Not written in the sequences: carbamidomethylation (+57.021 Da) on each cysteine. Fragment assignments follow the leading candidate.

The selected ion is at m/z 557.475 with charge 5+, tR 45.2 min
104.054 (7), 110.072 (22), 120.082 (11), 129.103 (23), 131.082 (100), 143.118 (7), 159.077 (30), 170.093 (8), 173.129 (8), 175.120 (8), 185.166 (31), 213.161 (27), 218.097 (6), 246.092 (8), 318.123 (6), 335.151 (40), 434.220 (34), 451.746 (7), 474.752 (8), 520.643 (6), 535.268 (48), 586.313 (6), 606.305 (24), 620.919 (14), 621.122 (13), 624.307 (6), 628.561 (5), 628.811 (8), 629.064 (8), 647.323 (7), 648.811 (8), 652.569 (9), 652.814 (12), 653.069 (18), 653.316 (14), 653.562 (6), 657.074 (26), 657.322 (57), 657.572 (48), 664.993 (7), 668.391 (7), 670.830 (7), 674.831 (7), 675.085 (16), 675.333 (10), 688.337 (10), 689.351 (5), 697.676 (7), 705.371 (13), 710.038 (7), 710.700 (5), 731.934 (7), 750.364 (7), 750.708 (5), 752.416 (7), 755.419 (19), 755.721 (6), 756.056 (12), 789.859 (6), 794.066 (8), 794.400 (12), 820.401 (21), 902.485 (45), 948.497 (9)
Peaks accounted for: {"175.120": "y1 +R", "335.151": "y2 +C", "434.220": "y3 +V", "535.268": "y4 +T", "606.305": "y5 +A", "705.371": "y6 +V", "820.401": "y7 +D", "948.497": "y8 +K", "474.752": "y8 2+", "710.038": "y17 3+", "755.721": "y18 3+ +H", "794.066": "y19 3+ +D", "159.077": "b2 +SA", "750.364": "b19 3+", "318.123": "y2-NH3", "131.082": "a2", "218.097": "NM-CO internal", "246.092": "NM internal", "104.054": "immonium M", "110.072": "immonium H", "120.082": "immonium F", "756.056": "y18 3+ M+1", "794.400": "y19 3+ M+1"}
Call: SANMDHWQQRFPTHVKDVATVCR
Confidence: 0.99
Modifications: only the fixed ones
Elemental formula: C119H183N39O35S2
Matched intensity: 45%
Taxon: Homo sapiens
Measured neutral mass: 2782.339 Da

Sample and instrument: The sample is from Homo sapiens. Conditions of this sample: extract: whole proteome; method: triplex SILAC (light/medium/heavy), basic reversed-phase fractionation, Q Exactive; silac mix: light DMSO, medium lenalidomide 1 uM, heavy lenalidomide 10 uM; fraction: 14. Digestion was done with trypsin. The data were collected using HCD fragmentation.